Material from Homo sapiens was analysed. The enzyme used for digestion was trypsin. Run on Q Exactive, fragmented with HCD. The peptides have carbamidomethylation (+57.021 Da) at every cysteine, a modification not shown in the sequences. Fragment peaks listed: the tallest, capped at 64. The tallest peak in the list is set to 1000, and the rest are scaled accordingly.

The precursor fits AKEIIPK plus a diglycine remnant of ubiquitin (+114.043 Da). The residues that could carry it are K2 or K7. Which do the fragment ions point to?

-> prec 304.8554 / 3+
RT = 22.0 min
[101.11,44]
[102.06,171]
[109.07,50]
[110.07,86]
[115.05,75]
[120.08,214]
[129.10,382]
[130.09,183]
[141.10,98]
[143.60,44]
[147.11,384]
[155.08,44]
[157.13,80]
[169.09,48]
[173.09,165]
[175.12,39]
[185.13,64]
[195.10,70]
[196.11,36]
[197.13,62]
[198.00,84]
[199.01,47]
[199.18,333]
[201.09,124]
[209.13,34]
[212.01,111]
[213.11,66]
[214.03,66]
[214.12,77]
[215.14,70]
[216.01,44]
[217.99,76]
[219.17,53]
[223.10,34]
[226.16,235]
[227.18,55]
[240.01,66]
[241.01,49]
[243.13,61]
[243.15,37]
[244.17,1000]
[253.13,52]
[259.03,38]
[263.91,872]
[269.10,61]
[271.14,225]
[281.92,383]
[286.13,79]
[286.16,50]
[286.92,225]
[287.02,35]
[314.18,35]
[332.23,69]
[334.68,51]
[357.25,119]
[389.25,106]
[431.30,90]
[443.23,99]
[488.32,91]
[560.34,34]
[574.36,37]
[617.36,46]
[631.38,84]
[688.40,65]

K2 fits y1 at 147.11, y2 at 244.17 and y3 at 357.25; the alternative, K7, fails to. It is on K2, making the peptide AK[GG]EIIPK.

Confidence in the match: 90%
Could also be: AK[GG]EILPK (5%)
Peak identities (best match): 101.11: imm K; 102.06: imm E; 129.10: y1-H2O; 130.09: y1-NH3; 147.11: y1; 213.11: b3-H2O 2+; 226.16: y2-H2O; 244.17: y2; 314.18: b2; 357.25: y3; 443.23: b3